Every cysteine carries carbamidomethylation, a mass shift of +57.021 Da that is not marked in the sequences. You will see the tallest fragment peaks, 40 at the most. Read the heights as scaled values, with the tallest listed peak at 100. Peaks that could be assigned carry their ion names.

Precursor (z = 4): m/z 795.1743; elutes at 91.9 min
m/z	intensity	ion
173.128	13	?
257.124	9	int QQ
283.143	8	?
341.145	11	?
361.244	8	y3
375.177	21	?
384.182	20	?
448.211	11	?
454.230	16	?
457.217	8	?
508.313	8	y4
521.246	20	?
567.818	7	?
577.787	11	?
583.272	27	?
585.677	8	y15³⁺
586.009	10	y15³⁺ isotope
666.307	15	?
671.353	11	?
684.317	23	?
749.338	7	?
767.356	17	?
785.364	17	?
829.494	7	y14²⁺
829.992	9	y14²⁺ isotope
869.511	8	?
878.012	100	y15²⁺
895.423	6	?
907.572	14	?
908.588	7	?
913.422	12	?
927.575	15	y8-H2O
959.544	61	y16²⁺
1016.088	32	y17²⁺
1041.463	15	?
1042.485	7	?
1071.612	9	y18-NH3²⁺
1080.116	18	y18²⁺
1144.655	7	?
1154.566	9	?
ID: [Acetyl]-M[Oxidation]GEAIETTQQLYPSLLERNPNLLFTLK 90%
Elemental formula: C142H229N35O45S
Monoisotopic mass: 3176.6428 Da
Error: +8.0 ppm
Intensity explained: 46%
Organism: Homo sapiens
Observed mass: 3176.668 Da

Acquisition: Origin (species): Homo sapiens. Conditions of this sample: strain: NB4; material: cells; medium: RPMI-1640; method: label-free nanoLC-MS/MS, Q Exactive, Top10 HCD. Proteolysis: trypsin. Fragmentation technique: HCD.